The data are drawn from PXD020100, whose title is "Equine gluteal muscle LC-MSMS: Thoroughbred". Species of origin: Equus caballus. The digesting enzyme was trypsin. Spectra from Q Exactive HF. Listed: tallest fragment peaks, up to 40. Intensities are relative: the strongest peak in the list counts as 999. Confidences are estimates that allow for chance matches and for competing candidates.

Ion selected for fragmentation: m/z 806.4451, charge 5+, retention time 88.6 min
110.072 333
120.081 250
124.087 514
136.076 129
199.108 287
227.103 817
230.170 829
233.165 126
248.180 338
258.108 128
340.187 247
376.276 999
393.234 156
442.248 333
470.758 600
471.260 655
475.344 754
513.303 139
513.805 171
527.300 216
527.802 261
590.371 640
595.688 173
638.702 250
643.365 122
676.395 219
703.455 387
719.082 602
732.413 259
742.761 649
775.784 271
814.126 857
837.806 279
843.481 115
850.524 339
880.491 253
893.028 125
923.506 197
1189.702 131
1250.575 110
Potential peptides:
1. (+229.16)-QGASK(+229.16)PSK(+229.16)PTDEIQAVDAQEAPEIFLDVK(+229.16), very strong, 99%
Precursor mass error: -9.9 ppm; Cleavages seen: 16 of 28; Measured neutral mass: 4027.189 Da
Ion assignments:
F immonium: 120.08
int(PT): 199.11
int(PE): 227.10
intact tag: 230.17
int(QE): 258.11
int(PEI): 340.19
y1: 376.28
y2: 475.34
y3: 590.37
b11+++: 595.69
b12+++: 638.70
b13+++: 676.40
y4: 703.46
b14+++: 719.08
b15+++: 742.76
b16+++: 775.78
b17+++: 814.13
b18+++: 837.81
y5: 850.52
b19+++: 880.49
b11++: 893.03
b20+++: 923.51
y8: 1189.70